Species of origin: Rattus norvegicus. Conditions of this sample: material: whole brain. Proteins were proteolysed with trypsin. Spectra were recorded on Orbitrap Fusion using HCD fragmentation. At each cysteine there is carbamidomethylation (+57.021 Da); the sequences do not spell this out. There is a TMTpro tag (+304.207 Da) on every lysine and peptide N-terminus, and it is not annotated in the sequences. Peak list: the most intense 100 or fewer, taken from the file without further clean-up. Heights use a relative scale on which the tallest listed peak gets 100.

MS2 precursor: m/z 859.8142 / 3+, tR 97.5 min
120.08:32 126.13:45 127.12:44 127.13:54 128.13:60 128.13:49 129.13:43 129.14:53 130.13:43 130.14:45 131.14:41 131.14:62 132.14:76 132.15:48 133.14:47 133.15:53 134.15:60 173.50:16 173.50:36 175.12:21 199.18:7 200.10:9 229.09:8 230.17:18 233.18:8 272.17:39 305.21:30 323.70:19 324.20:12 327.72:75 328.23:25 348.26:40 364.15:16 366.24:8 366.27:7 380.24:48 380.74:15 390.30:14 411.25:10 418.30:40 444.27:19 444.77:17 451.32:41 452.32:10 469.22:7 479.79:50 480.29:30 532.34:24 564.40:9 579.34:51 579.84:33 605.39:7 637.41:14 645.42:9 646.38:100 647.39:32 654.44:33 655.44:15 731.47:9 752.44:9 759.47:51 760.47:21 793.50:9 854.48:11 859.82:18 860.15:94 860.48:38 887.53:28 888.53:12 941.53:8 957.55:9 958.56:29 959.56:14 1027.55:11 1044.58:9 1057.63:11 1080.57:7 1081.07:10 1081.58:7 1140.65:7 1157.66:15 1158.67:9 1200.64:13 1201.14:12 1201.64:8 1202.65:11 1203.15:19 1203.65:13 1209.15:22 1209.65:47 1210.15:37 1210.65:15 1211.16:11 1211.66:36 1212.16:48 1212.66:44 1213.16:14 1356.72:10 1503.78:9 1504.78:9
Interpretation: LNNLQAVFTDLSSTDLIRPR
Assignment confidence: very high
Competing matches: none found
Modified residues: only the fixed ones | Elemental formula: C107[13C]7H190N30[15N]2O35 | Monoisotopic mass: 2576.4247 Da | Share of listed intensity explained: 65% | Neutral mass: 2576.421 Da | Order not fixed by the main ion series: F8-D10, S13-D15, L16-R18
Labelled peaks: immonium F = 120.08; reporter = 126.13; reporter = 127.12; reporter = 127.13; reporter = 128.13; reporter = 128.13; reporter = 129.13; reporter = 129.14; reporter = 130.13; reporter = 130.14; reporter = 131.14; reporter = 131.14; reporter = 132.14; reporter = 132.15; reporter = 133.14; reporter = 133.15; reporter = 134.15; y1 = 175.12; internal QA = 200.10; internal NN = 229.09; y2 = 272.17; whole tag = 305.21; y5^2 = 327.72; y5^2 iso1 = 328.23; internal FTD = 364.15; a1 = 390.30; y3-NH3 = 411.25; b1 = 418.30; b2 = 532.34; y10^2 = 579.34; y10^2 iso1 = 579.84; y5-NH3 = 637.41; b3 = 646.38; b3 iso1 = 647.39; y5 = 654.44; y5 iso1 = 655.44; a4 = 731.47; y6-NH3 = 752.44; b4 = 759.47; b4 iso1 = 760.47; p^3 = 859.82; b5 = 887.53; b5 iso1 = 888.53; b6-NH3 = 941.53; y8 = 957.55; b6 = 958.56; b6 iso1 = 959.56; y9-NH3 = 1027.55; y9 = 1044.58; b7 = 1057.63; y19^2 = 1080.57; y19^2 iso1 = 1081.07; y19^2 iso2 = 1081.58; y10-NH3 = 1140.65; y10 = 1157.66; y10 iso1 = 1158.67; y12-NH3 = 1356.72; y13-NH3 = 1503.78; y13-NH3 iso1 = 1504.78